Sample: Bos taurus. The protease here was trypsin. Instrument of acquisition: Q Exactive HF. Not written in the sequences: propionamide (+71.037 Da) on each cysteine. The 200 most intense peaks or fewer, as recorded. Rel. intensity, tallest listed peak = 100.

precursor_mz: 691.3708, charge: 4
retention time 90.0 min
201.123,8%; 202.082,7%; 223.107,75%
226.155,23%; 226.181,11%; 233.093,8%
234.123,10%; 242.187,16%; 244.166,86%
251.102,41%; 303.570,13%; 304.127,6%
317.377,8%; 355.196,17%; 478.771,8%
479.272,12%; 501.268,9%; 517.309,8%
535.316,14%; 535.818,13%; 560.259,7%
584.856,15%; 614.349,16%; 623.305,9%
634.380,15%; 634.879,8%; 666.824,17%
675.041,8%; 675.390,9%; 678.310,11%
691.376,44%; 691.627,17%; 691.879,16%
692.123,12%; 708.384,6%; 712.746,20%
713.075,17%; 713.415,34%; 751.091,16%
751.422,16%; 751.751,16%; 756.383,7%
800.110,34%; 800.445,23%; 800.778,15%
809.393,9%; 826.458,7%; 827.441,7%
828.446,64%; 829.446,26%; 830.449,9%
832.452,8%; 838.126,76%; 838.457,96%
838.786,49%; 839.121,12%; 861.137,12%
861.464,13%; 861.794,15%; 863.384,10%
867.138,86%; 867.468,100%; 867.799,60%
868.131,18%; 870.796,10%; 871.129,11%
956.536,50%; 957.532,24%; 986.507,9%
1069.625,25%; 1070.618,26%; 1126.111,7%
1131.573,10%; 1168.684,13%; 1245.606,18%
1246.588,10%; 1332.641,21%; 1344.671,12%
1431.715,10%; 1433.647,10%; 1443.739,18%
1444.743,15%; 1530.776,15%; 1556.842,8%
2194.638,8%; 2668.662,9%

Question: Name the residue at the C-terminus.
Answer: The residue is lysine (K).

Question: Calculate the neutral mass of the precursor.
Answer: From (m/z − 1.00728) × 4 we get 2761.454 Da.

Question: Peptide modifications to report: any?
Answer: None to report.

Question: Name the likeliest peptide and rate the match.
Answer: YSNFDILRDELEVVLKDVLQEPK, firm, 99%

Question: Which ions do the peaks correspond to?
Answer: internal SN at 202.08, a(2) at 223.11, y(2)-H2O at 226.16, b(2)-H2O at 233.09, internal LK at 242.19, y(2) at 244.17, b(2) at 251.10, y(3)-H2O at 355.20, y(8)(2+) at 478.77, y(4) at 501.27, y(9)(2+) at 535.32, y(9)(2+) iso1 at 535.82, y(10)(2+) at 584.86, y(5) at 614.35, y(11)(2+) at 634.38, y(11)(2+) iso1 at 634.88, y(17)(3+) at 675.04, y(18)(3+) at 712.75, y(18)(3+) iso1 at 713.08, y(6) at 713.42, y(19)(3+) at 751.09, y(19)(3+) iso1 at 751.42, y(19)(3+) iso2 at 751.75, y(20)(3+) at 800.11, y(20)(3+) iso1 at 800.45, y(20)(3+) iso2 at 800.78, y(7) at 828.45, y(7) iso1 at 829.45, y(7) iso2 at 830.45, y(21)(3+) at 838.13, y(21)(3+) iso1 at 838.46, y(21)(3+) iso2 at 838.79, y(21)(3+) iso3 at 839.12, y(22)(3+) at 867.14, y(22)(3+) iso1 at 867.47, y(22)(3+) iso2 at 867.80, y(22)(3+) iso3 at 868.13, y(8) at 956.54, y(8) iso1 at 957.53, y(9) at 1069.63, y(19)(2+) at 1126.11, y(10) at 1168.68